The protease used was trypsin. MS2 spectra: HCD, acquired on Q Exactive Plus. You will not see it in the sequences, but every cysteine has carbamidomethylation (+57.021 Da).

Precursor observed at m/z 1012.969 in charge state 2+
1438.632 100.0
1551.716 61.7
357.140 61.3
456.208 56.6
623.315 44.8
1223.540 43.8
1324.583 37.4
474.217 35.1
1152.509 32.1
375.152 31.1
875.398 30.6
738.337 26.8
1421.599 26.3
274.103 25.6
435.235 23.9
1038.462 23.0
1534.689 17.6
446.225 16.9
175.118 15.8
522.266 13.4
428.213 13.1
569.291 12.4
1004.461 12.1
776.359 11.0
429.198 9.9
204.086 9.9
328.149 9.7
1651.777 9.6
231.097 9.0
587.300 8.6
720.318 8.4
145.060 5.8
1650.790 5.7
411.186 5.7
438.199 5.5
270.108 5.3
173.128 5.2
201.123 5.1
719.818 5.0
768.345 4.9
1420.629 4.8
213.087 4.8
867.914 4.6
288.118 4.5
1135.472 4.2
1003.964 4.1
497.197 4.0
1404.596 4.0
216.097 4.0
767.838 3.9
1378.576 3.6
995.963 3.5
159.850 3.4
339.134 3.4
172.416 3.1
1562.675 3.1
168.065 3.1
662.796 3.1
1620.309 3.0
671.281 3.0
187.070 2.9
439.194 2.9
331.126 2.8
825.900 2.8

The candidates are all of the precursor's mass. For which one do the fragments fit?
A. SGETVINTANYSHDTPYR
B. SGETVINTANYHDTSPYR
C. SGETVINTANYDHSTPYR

B, i.e. SGETVINTANYHDTSPYR. For the b and y ions, the match counts are 19 for A, 22 for B and 20 for C.

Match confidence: 99%
Peak assignments: 175.118 y1, 435.235 y3, 522.266 y4, 623.315 y5, 738.337 y6, 875.398 y7, 1038.462 y8, 1152.509 y9, 1223.540 y10, 1324.583 y11, 662.796 y11++, 1438.632 y12, 719.818 y12++, 1551.716 y13, 776.359 y13++, 1650.790 y14, 825.900 y14++, 145.060 b2, 274.103 b3, 375.152 b4, 474.217 b5, 587.300 b6, 1135.472 y9-NH3, 1420.629 y12-H2O, 1421.599 y12-NH3, 1534.689 y13-NH3, 767.838 y13-NH3++, 867.914 y15-NH3++, 357.140 b4-H2O, 456.208 b5-H2O, 569.291 b6-H2O, 446.225 a5, 1003.964 prec-H2O++, 1004.461 prec-NH3++, 173.128 int(TV-CO), 187.070 int(GE), 201.123 int(TV), 213.087 int(ET-H2O), 216.097 int(NT), 231.097 int(ET), 270.108 int(GET-H2O), 288.118 int(GET), 720.318 y12++ 13C, 768.345 y13-NH3++ 13C